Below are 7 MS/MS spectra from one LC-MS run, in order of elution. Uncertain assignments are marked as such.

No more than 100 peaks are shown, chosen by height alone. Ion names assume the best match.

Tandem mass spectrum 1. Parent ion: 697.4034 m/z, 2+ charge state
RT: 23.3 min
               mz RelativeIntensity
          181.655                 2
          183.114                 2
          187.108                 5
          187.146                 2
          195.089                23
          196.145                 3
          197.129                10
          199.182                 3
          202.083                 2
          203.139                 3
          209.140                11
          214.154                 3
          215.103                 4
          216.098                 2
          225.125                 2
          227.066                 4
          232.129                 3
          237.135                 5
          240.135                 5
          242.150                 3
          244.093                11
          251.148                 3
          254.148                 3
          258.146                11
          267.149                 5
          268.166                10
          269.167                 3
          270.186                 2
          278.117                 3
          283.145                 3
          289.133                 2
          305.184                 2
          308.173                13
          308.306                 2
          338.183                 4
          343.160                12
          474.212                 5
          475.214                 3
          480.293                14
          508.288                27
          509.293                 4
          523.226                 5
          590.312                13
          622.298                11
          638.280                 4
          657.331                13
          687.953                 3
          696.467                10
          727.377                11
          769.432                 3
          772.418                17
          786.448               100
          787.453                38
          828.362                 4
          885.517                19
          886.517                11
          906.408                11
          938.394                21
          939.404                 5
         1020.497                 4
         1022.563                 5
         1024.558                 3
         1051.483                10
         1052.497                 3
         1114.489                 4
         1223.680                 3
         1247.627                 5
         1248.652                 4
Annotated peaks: y_8 at 786.448, y_9 +V at 885.517, b_3 +VAS at 258.146, b_5 +LH at 508.288, b_3-H2O at 240.135, a_5 at 480.293, internal VPA at 268.166, internal SLH at 338.183, internal VPA isotope at 269.167, b_5 isotope at 509.293, y_8 isotope at 787.453, y_9 isotope at 886.517
Plausible peptides:
- VASLHVPAVVSSAR with an M+1 precursor, 0.75

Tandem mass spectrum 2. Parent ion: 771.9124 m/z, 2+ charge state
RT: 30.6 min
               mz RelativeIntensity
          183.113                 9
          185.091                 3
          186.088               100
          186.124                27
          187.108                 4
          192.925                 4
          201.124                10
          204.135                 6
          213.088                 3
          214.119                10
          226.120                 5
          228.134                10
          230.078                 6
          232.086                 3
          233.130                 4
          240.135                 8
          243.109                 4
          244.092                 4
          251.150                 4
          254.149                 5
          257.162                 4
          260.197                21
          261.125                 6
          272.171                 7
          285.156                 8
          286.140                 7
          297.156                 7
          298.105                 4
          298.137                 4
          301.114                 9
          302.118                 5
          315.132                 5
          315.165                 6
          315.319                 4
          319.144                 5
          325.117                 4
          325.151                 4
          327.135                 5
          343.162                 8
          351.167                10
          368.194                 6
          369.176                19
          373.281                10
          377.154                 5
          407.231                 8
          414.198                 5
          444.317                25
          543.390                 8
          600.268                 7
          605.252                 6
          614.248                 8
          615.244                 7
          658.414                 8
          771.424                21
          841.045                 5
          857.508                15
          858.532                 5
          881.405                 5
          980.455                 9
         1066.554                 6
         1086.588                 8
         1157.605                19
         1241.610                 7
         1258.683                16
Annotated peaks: y_2 +LK at 260.197, y_3 +L at 373.281, y_4 +A at 444.317, y_5 +V at 543.390, y_6 +D at 658.414, y_8 +AQ at 857.508, y_10 +ND at 1086.588, y_11 +A at 1157.605, b_2 +AN at 186.088, b_3 +V at 285.156, b_4-H2O at 368.194, b_4-NH3 at 369.176, a_3 at 257.162, internal VT-H2O at 183.113, internal NV-CO at 186.124, internal VT at 201.124, internal NV at 214.119, internal ND at 230.078, internal QD at 244.092, internal DVA at 286.140, internal NVT-H2O at 297.156, internal AND at 301.114, internal DAQ at 315.132, internal NVT at 315.165, internal QDV at 343.162, internal AQDV at 414.198
Plausible peptides:
- ANVTANDAQDVALLK, 0.99
Molecular formula: C65H111N19O24; Calculated monoisotopic mass: 1541.8049 Da; Backbone bonds with an ion: 10 of 14; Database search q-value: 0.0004

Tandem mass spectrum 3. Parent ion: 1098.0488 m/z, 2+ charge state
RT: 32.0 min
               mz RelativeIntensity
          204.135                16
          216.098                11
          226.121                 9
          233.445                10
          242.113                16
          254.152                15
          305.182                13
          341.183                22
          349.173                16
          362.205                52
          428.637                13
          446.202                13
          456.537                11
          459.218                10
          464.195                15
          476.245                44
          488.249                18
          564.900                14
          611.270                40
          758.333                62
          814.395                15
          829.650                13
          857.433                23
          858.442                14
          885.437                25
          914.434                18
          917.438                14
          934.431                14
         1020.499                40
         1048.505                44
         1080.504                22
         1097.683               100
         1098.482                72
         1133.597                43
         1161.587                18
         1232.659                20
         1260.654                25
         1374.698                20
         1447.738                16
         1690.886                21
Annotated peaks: y_2 +GK at 204.135, y_3 +T at 305.182, y_4 +G at 362.205, y_5 +N at 476.245, y_9 at 934.431, b_8 at 814.395, b_9 +A at 885.437, b_10 +Y at 1048.505, b_11 +L at 1161.587, b_12 +V at 1260.654, b_13 +N at 1374.698, y_5-NH3 at 459.218, a_11 at 1133.597, a_12 at 1232.659, internal GTG at 216.098
Plausible peptides:
- RMQAAGAQAYLVNTGWNGTGK with an M+1 precursor, 0.99
Molecular formula: C94H148N30O29S; Calculated monoisotopic mass: 2193.0749 Da; Backbone bonds with an ion: 10 of 20; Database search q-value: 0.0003

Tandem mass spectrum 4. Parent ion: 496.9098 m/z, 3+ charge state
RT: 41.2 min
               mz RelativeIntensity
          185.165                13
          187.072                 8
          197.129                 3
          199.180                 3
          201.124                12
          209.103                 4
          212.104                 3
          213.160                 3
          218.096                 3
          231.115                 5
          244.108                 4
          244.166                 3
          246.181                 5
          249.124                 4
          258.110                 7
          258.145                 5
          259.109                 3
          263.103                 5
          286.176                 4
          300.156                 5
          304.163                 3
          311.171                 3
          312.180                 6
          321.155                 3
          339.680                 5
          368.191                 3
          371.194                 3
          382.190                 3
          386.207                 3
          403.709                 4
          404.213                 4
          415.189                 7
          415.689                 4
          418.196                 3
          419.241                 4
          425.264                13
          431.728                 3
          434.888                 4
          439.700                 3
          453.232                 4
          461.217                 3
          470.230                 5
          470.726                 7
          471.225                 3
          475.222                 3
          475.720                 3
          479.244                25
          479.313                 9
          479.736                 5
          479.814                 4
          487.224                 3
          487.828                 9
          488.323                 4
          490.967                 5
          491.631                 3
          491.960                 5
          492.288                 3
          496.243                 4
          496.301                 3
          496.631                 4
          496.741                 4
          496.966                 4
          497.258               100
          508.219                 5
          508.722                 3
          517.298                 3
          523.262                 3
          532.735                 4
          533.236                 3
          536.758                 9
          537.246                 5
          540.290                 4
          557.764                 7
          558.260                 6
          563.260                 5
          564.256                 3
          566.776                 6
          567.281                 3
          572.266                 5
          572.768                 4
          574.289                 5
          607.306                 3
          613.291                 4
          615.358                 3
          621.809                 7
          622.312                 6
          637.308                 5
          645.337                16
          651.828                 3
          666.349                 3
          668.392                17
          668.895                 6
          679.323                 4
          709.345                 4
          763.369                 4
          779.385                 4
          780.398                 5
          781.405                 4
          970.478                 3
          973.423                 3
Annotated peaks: y_2 +HR at 312.180, y_3 +L at 425.264, y_4 +D at 540.290, y_9++ at 566.776, y_11++ +AV at 651.828, y_11+++ at 434.888, y_12++ +D at 709.345, b_2 +AD at 187.072, b_3 +A at 258.110, b_7 at 668.392, y_4-NH3 at 523.262, y_5-NH3 at 637.308, y_9-H2O++ at 557.764, y_10-H2O++ at 607.306, y_9++ isotope at 567.281
Plausible peptides:
- ADAVVVLENDLHR, carrying a calcium ion in place of two protons (+37.947 Da) at an undetermined site, 0.90

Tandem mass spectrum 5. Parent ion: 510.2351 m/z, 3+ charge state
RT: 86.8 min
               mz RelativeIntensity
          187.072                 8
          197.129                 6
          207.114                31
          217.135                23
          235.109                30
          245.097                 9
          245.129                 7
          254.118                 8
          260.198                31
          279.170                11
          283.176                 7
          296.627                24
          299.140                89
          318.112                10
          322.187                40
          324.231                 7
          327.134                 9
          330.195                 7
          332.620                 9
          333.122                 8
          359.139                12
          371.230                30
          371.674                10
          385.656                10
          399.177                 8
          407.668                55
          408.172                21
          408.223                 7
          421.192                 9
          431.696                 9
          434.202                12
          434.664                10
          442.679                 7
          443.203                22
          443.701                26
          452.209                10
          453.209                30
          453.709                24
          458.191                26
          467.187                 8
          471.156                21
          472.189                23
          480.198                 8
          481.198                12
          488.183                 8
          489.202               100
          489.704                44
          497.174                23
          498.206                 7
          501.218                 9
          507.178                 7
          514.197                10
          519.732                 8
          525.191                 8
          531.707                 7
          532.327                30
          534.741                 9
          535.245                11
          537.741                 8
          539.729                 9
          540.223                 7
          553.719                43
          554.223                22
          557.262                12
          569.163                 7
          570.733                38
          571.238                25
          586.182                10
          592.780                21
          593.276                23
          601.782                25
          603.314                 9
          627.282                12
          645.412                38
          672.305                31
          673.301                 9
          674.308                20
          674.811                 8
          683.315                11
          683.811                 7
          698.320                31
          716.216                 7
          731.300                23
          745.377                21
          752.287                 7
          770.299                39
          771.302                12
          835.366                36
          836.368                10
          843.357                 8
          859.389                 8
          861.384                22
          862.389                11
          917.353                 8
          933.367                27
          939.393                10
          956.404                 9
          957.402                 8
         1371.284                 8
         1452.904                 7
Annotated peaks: none made
Plausible peptides: no confident match

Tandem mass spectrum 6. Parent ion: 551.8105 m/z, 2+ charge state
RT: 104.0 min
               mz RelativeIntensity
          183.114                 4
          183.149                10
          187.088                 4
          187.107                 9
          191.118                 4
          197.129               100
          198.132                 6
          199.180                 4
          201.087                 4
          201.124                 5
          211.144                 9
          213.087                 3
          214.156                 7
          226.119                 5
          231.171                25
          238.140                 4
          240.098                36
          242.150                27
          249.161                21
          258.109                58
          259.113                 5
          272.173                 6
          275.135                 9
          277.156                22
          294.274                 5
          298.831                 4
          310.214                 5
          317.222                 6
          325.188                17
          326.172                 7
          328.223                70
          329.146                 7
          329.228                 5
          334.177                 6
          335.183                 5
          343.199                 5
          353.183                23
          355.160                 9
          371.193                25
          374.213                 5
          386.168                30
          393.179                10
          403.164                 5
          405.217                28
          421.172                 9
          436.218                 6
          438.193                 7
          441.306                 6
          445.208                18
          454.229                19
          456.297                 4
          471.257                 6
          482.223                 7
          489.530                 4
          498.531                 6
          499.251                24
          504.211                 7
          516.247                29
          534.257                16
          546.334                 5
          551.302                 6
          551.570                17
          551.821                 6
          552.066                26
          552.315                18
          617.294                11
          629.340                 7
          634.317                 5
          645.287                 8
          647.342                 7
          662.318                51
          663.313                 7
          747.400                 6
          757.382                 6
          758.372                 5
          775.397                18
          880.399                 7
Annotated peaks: y_2 +VL at 231.171, y_3 +P at 328.223, y_4 +I at 441.306, b_3 +GAE at 258.109, b_4 +Q at 386.168, b_5 +I at 499.251, b_6 +Y at 662.318, b_7 +I at 775.397, y_3-H2O at 310.214, b_3-H2O at 240.098, b_5-NH3 at 482.223, b_6-NH3 at 645.287, b_7-H2O at 757.382, b_7-NH3 at 758.372, a_5 at 471.257, a_6 at 634.317, a_7 at 747.400, internal AEQ at 329.146, internal EQI-H2O at 353.183, internal EQI at 371.193, internal QIY at 405.217, internal EQIY at 534.257, b_3 isotope at 259.113, y_3 isotope at 329.228
Plausible peptides:
- GAEQIYIPVL, 0.99
Molecular formula: C52H83N11O15; Calculated monoisotopic mass: 1101.6070 Da; Backbone bonds with an ion: 6 of 9; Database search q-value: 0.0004

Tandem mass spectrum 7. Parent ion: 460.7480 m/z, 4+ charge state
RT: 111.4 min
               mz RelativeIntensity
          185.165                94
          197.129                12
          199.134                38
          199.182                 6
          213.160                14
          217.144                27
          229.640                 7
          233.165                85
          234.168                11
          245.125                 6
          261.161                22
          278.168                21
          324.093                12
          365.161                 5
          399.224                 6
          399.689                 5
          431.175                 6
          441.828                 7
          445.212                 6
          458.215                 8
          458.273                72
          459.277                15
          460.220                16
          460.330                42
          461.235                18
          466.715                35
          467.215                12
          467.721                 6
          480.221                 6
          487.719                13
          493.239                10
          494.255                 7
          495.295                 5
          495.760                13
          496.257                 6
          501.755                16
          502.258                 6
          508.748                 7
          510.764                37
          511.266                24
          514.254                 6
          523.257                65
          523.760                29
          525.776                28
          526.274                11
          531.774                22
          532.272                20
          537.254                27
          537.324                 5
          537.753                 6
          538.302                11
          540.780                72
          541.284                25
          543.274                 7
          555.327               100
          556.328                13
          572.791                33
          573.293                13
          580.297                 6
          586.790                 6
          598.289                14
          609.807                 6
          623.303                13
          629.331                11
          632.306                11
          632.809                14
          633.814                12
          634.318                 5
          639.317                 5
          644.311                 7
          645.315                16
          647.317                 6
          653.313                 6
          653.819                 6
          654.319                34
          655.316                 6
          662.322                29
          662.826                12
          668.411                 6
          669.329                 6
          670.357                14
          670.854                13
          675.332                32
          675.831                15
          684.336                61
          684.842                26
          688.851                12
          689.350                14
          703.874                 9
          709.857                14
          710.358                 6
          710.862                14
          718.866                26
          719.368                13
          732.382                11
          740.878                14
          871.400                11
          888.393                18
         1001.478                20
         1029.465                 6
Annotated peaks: y_4 at 458.273, y_4++ at 229.640, y_5 +P at 555.327, y_5++ at 278.168, y_6 +L at 668.411, y_11++ at 598.289, y_13++ +TA at 684.336, y_14++ +L at 740.878, b_2 +VI at 213.160, y_2-NH3 at 245.125, y_5-NH3 at 538.302, y_13-H2O++ at 675.332, a_2 at 185.165, y_4 isotope at 459.277, y_5 isotope at 556.328, y_13-H2O++ isotope at 675.831, y_13++ isotope at 684.842
Plausible peptides:
- VIFLTADAFGVLPPVSR and a calcium ion in place of two protons (+37.947 Da), position not fixed by the fragments, 0.90

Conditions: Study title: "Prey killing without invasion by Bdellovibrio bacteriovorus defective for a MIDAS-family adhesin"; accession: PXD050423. Proteomics of empty E. coli prey bdelloplasts left after predation by a Bdellovibrio bacteriovorus mutant lacking the MIDAS adhesin gene bd0875. The aim was to show that predator proteins secreted during failed invasion remain in the dead prey. A single enriched sample was analysed. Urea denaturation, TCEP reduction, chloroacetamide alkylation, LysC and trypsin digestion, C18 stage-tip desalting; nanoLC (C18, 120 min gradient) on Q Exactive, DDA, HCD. Sample conditions: organism: Escherichia coli prey with Bdellovibrio bacteriovorus predator; strain: B. bacteriovorus HD100 Δbd0875 on E. coli S17-1; material: empty bdelloplasts enriched by Percoll gradient; genotype: predator deletion of bd0875 (MIDAS adhesin). The proteins were cleaved with trypsin. Mass spectrometer Q Exactive, fragmentation HCD.